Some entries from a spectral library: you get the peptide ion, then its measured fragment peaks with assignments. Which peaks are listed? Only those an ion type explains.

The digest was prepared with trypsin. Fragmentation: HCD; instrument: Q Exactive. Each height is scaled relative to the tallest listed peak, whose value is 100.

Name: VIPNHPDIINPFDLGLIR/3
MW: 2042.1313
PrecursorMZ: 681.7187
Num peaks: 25
175.119 17 y(1)
185.165 100 a(2)
201.123 13 DI-CO internal
212.103 7 PN internal
213.087 7 PD internal
213.160 24 b(2)
229.118 17 DI internal
326.171 9 PDI internal
349.162 44 PNH internal
360.155 16 PFD internal
458.308 28 y(4)
465.774 21 y(8)²⁺
561.241 17 PNHPD internal
571.393 50 y(5)
674.325 26 PNHPDI internal
686.419 46 y(6)
833.488 23 y(7)
886.480 15 b(8)
915.997 16 y(16)²⁺
930.541 67 y(8)
999.565 11 b(9)
1044.583 23 y(9)
1113.603 13 b(10)
1157.667 8 y(10)
1482.831 40 y(13)
Probability correct: 0.99

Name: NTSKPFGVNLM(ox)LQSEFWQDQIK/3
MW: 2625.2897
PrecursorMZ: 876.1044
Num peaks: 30
188.103 24 a(2)
216.098 63 b(2)
216.134 37 SK internal
233.131 15 LM(ox)-CO internal
242.150 20 LQ internal
244.092 16 QD internal
260.196 20 y(2)
261.127 20 LM(ox) internal
371.228 18 y(3)-NH3
372.150 14 QDQ internal
375.169 20 NLM(ox) internal
388.255 21 y(3)
401.218 17 PFGV internal
473.243 27 b(9)²⁺
503.282 53 y(4)
515.261 15 PFGVN internal
529.784 30 b(10)²⁺
614.311 15 y(5)-NH3
628.345 17 PFGVNL internal
631.341 40 y(5)
817.419 58 y(6)
831.435 25 b(8)
945.477 50 b(9)
964.488 58 y(7)
1058.559 19 b(10)
1093.529 30 y(8)
1180.562 100 y(9)
1291.596 32 y(10)-NH3
1308.621 27 y(10)
1421.704 32 y(11)
Probability correct: 0.99

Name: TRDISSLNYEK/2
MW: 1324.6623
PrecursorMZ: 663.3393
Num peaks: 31
102.055 16 Imm-E
129.102 100 y(1)-H2O
130.086 32 y(1)-NH3
136.076 90 Imm-Y
147.113 56 y(1)
201.123 5 IS internal
241.129 9 b(2)-NH3
258.145 27 y(2)-H2O
258.156 5 b(2)
265.118 5 YE-CO internal
276.155 20 y(2)
293.113 5 YE internal
356.155 5 b(3)-NH3
373.183 7 b(3)
439.218 15 y(3)
525.764 5 b(9)²⁺
553.261 8 y(4)
573.299 5 b(5)
642.321 5 b(6)-H2O
654.332 7 p-H2O²⁺
654.831 9 p-NH3²⁺
660.331 15 b(6)
745.419 10 a(7)
773.415 22 b(7)
859.462 5 a(8)
887.457 56 b(8)
1022.526 20 a(9)
1050.521 16 b(9)
1068.519 5 y(9)
1151.568 9 a(10)
1179.564 22 b(10)
Probability correct: 0.99

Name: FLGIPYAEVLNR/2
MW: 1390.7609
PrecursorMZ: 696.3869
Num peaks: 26
102.055 3 Imm-E
120.081 38 Imm-F
136.075 7 Imm-Y
175.119 9 y(1)
200.139 2 LN-CO internal
201.087 3 AE internal
228.134 12 LN internal
233.128 9 PY-CO internal
233.164 49 a(2)
261.123 6 PY internal
261.159 47 b(2)
272.135 2 y(2)-NH3
318.181 72 b(3)
327.202 3 VLN internal
332.160 5 PYA internal
402.245 2 y(3)
461.202 5 PYAE internal
481.258 8 y(8)²⁺
501.313 7 y(4)
560.271 5 PYAEV internal
630.355 3 y(5)
701.392 9 y(6)
864.456 8 y(7)
944.483 4 y(8)-NH3
961.508 100 y(8)
1131.615 11 y(10)
Probability correct: 0.99

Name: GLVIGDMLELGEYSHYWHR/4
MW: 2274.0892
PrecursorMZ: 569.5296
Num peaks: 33
159.091 14 Imm-W
171.112 58 b(2)
175.119 55 y(1)
185.165 43 LV-CO internal
187.071 19 GE internal
213.159 15 LV internal
215.139 27 LE-CO internal
243.133 21 LE internal
270.181 55 b(3)
286.139 32 IGD internal
300.155 15 ELG internal
304.096 30 GDM internal
312.177 39 y(2)
399.693 23 y(5)²⁺
417.179 17 IGDM internal
443.209 18 y(6)²⁺
498.256 56 y(3)
524.740 32 y(7)²⁺
589.260 14 y(8)²⁺
617.772 100 y(9)²⁺
661.320 65 y(4)
674.314 69 y(10)²⁺
686.353 12 b(7)
729.829 31 y(11)-H2O²⁺
738.834 34 y(11)²⁺
795.376 16 y(12)²⁺
798.379 38 y(5)
885.410 49 y(6)
946.921 20 y(15)²⁺
1048.473 26 y(7)
1234.537 35 y(9)
1347.621 12 y(10)
1348.625 13 y(10)+i
Probability correct: 0.99